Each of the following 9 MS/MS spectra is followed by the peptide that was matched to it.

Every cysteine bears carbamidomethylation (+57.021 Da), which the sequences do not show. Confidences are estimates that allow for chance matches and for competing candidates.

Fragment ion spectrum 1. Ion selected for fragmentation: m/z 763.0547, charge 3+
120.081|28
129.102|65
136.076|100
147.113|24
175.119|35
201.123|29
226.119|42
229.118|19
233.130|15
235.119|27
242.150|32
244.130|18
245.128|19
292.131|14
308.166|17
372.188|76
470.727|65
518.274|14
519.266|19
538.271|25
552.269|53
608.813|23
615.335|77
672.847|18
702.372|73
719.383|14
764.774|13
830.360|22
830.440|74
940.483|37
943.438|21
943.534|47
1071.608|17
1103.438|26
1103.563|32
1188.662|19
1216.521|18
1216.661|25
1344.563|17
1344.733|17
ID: PHSRPYMAYLQIQSPAGQSR
Confidence: 0.90
Ions assigned: 136.076 is immonium Y; 175.119 is y1; 226.119 is int PAG; 235.119 is b2; 245.128 is y2-NH3; 308.166 is y6++; 470.727 is b8++; 518.274 is y5; 552.269 is b9++; 940.483 is b17-H2O++

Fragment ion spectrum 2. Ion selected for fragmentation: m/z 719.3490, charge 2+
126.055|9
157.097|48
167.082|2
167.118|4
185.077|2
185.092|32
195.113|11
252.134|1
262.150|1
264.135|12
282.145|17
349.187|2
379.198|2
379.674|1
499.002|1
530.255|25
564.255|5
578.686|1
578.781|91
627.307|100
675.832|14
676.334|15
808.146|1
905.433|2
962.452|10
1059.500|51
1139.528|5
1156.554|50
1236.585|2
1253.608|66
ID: SPPPPGGGNLGMNSR
Confidence: 0.99
Ions assigned: 157.097 is a2; 167.082 is b2-H2O; 167.118 is int PP-CO; 185.092 is b2; 195.113 is int PP; 252.134 is int PPG; 262.150 is y2; 264.135 is b3-H2O; 282.145 is b3; 349.187 is int PPPG; 379.198 is b4; 530.255 is y11++; 564.255 is y5; 578.781 is y12++; 627.307 is y13++; 675.832 is y14++; 676.334 is y14++ isotope; 905.433 is y9; 962.452 is y10; 1059.500 is y11; 1139.528 is y12-NH3; 1156.554 is y12; 1236.585 is y13-NH3; 1253.608 is y13

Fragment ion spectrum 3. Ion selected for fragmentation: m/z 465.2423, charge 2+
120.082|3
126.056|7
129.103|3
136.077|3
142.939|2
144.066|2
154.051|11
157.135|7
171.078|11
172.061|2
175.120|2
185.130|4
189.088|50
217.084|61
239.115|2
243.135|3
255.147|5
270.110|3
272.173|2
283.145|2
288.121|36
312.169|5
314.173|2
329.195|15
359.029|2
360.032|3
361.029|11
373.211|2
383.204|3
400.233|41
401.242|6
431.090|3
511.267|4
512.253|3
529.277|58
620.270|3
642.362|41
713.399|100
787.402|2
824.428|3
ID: SEALEAGPR
Confidence: 0.99
Ions assigned: 157.135 is int AL-CO; 175.120 is y1; 185.130 is int AL; 189.088 is a2; 217.084 is b2; 243.135 is int LE; 255.147 is y2-NH3; 270.110 is b3-H2O; 272.173 is y2; 288.121 is b3; 312.169 is y3-NH3; 314.173 is int EAL; 329.195 is y3; 383.204 is y4-NH3; 400.233 is y4; 511.267 is y5-H2O; 512.253 is y5-NH3; 529.277 is y5; 642.362 is y6; 713.399 is y7; 824.428 is y8-H2O

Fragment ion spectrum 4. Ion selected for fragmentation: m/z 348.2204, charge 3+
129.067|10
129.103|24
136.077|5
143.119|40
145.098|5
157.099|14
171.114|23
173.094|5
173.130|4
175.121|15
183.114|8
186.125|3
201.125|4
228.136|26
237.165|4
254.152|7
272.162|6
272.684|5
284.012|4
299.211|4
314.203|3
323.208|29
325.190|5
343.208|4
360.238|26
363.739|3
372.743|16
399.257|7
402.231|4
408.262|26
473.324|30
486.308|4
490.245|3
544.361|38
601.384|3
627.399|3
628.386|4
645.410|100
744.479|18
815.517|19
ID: AGVAVTALGKR
Confidence: 0.99
Ions assigned: 129.067 is b2; 129.103 is int GV-CO; 143.119 is int VA-CO; 145.098 is int TA-CO; 157.099 is int GV; 171.114 is int VA; 173.094 is int TA; 173.130 is int VT-CO; 175.121 is y1; 183.114 is int VT-H2O; 186.125 is int GK; 201.125 is int VT; 228.136 is b3; 237.165 is y4++; 254.152 is int AVT-H2O; 272.162 is int AVT; 272.684 is y5++; 299.211 is int LGK; 314.203 is y6-H2O++; 323.208 is y6++; 343.208 is y3-NH3; 360.238 is y3; 363.739 is y7-H2O++; 372.743 is y7++; 399.257 is y8-H2O++; 408.262 is y8++; 473.324 is y4; 486.308 is y10++; 544.361 is y5; 627.399 is y6-H2O; 628.386 is y6-NH3; 645.410 is y6; 744.479 is y7; 815.517 is y8

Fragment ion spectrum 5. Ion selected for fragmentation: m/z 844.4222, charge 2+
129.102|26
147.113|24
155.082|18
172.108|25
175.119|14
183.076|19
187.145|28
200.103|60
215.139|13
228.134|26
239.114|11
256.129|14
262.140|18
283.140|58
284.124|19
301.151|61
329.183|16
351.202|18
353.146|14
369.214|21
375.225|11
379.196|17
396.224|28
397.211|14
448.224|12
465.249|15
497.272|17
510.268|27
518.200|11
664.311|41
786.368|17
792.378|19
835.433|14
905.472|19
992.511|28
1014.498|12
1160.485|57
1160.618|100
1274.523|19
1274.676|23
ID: QATLNPASLQCELDK
Confidence: 0.90
Ions assigned: 129.102 is y1-H2O; 147.113 is y1; 172.108 is a2; 183.076 is b2-NH3; 200.103 is b2; 256.129 is int PAS; 262.140 is y2; 283.140 is b3-H2O; 284.124 is b3-NH3; 301.151 is b3; 329.183 is int TLN; 369.214 is int PASL; 375.225 is y3; 396.224 is b4-H2O; 397.211 is b4-NH3; 497.272 is int PASLQ; 510.268 is b5-H2O

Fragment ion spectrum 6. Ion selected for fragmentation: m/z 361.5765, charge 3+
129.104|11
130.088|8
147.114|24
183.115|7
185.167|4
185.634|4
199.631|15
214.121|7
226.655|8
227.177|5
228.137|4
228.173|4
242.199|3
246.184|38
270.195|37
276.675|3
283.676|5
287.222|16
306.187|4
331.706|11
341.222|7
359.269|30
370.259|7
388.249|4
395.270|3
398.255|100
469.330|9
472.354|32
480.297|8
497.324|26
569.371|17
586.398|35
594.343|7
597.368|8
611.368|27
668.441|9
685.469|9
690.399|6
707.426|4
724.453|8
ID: RLQVNLLVK
Confidence: 0.99
Ions assigned: 129.104 is y1-H2O; 130.088 is y1-NH3; 147.114 is y1; 199.631 is b3++; 214.121 is int VN; 227.177 is int LL; 228.137 is int QV; 228.173 is y2-H2O; 242.199 is a2; 246.184 is y2; 270.195 is b2; 306.187 is b5++; 341.222 is int LQV; 359.269 is y3; 370.259 is a3; 398.255 is b3; 469.330 is a4; 472.354 is y4; 480.297 is b4-NH3; 497.324 is b4; 569.371 is y5-NH3; 586.398 is y5; 594.343 is b5-NH3; 611.368 is b5; 668.441 is y6-NH3; 685.469 is y6; 707.426 is b6-NH3; 724.453 is b6

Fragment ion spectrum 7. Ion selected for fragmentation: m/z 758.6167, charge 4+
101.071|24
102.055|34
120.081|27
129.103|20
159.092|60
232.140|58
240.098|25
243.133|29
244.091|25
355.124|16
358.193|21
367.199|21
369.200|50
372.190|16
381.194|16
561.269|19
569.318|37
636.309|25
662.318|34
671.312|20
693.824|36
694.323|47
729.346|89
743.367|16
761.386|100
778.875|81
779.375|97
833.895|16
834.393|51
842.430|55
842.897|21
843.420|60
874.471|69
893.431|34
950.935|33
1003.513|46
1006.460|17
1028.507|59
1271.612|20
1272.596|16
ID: KGDIM(+15.99)TVLEQDTQGLDGWWLCSLHGR
Confidence: 0.99
Ions assigned: 101.071 is immonium Q; 102.055 is immonium E; 159.092 is immonium W; 232.140 is y2; 243.133 is int LE; 244.091 is int QD; 369.200 is y3; 372.190 is b7-H2O++; 381.194 is b7++; 561.269 is b5; 569.318 is y5; 636.309 is y10++; 662.318 is b6; 693.824 is y11++; 694.323 is y11++ isotope; 729.346 is y6; 761.386 is b7; 778.875 is y13++; 779.375 is y13++ isotope; 833.895 is y14-H2O++; 834.393 is y14-NH3++; 842.430 is y7; 842.897 is y14++; 874.471 is b8; 893.431 is y15++; 950.935 is y16++; 1003.513 is b9; 1006.460 is y17-NH3++; 1028.507 is y8; 1271.612 is y10

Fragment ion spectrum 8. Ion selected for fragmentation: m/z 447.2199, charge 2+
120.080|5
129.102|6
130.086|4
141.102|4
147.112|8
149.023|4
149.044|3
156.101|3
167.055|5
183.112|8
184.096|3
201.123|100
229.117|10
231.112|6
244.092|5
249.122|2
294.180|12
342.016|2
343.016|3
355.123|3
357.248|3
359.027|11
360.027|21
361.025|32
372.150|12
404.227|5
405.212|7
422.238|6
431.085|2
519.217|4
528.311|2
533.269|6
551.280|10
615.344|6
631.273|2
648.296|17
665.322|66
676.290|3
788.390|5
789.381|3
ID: DLNEQFK
Confidence: 0.99
Ions assigned: 120.080 is immonium F; 129.102 is y1-H2O; 130.086 is y1-NH3; 147.112 is y1; 201.123 is a2; 229.117 is b2; 244.092 is int NE; 294.180 is y2; 372.150 is int NEQ; 404.227 is y3-H2O; 405.212 is y3-NH3; 422.238 is y3; 519.217 is int NEQF; 533.269 is y4-H2O; 551.280 is y4; 648.296 is y5-NH3; 665.322 is y5

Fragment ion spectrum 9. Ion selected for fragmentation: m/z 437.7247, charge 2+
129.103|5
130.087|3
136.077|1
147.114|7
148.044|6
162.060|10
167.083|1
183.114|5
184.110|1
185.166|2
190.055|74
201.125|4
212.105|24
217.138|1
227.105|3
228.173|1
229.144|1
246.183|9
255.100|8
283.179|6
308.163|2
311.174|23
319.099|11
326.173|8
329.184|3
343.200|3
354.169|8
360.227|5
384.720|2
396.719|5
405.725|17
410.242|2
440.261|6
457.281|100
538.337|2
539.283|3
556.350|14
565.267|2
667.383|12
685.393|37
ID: (+42.01)-M(+15.99)EVPNVK
Confidence: 0.99
Ions assigned: 129.103 is y1-H2O; 130.087 is y1-NH3; 147.114 is y1; 162.060 is a1; 184.110 is int PN-CO; 190.055 is b1; 212.105 is int PN; 228.173 is y2-H2O; 229.144 is y4++; 246.183 is y2; 255.100 is b2-CH4SO; 308.163 is int EVP-H2O; 311.174 is int VPN; 319.099 is b2; 326.173 is int EVP; 343.200 is y6++; 354.169 is b3-CH4SO; 360.227 is y3; 405.725 is prec-CH4SO++; 410.242 is int VPNV; 457.281 is y4; 556.350 is y5; 565.267 is b5-CH4SO; 667.383 is y6-H2O; 685.393 is y6

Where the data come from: Species sampled: Homo sapiens. Enzyme: trypsin. MS2 fragmentation method: HCD.